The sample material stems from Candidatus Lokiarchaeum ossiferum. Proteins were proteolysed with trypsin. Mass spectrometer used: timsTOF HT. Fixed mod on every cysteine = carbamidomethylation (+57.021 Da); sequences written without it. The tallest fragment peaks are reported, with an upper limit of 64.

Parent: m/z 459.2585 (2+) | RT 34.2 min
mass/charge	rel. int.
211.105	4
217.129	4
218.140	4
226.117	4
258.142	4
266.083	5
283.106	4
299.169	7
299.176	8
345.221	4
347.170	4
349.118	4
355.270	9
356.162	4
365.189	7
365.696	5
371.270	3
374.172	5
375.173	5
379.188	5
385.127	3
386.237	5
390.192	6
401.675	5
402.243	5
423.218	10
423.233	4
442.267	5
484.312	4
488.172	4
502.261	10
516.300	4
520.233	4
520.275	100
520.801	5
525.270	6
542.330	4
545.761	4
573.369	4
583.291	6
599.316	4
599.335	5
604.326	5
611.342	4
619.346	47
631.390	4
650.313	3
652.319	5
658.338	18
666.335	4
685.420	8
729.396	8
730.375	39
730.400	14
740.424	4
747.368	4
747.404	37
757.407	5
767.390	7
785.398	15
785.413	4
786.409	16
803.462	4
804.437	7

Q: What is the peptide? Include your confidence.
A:
#1 AVQVPFEK (confidence 0.95)

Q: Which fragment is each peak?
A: 258.142: y2-H2O, 299.169: b3, 356.162: internal PFE-H2O, 365.696: y6-NH3++, 374.172: internal PFE, 423.218: y3, 502.261: y4-H2O, 520.275: y4, 619.346: y5, 729.396: y6-H2O, 730.375: y6-NH3, 747.404: y6